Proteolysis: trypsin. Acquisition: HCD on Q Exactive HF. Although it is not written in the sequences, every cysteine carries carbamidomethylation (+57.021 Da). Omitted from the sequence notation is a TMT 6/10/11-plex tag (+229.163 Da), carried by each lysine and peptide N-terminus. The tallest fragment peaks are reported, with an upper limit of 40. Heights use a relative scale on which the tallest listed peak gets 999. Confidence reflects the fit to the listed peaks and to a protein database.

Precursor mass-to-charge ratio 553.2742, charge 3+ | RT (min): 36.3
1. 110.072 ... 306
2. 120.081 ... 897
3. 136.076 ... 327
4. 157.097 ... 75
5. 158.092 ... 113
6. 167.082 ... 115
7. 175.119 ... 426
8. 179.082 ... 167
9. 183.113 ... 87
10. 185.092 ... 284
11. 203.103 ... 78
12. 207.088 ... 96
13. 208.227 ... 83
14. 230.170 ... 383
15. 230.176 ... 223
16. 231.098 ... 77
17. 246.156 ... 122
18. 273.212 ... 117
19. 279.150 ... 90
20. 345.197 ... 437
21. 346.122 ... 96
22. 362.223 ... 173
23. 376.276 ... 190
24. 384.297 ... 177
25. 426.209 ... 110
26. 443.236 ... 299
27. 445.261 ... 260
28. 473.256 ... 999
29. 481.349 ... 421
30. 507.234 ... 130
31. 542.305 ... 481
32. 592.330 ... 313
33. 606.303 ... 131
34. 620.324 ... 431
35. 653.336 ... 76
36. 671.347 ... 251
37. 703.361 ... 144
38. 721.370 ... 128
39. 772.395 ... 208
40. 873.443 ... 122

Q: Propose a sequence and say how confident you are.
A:
1. DQFTTTEVNM[Oxidation]AR	99%

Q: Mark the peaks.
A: 120.081 imm. F, 158.092 y1-NH3, 175.119 y1, 185.092 int TT-H2O, 203.103 int TT, 230.170 tag ion, 231.098 int TE, 246.156 y2, 345.197 b1, 443.236 y4-CH4SO, 445.261 a2, 473.256 b2, 507.234 y4, 542.305 y5-CH4SO, 592.330 a3, 606.303 y5, 620.324 b3, 671.347 y6-CH4SO, 703.361 b4-H2O, 721.370 b4, 772.395 y7-CH4SO, 873.443 y8-CH4SO

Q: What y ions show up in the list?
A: y1, y2, y4 and y5.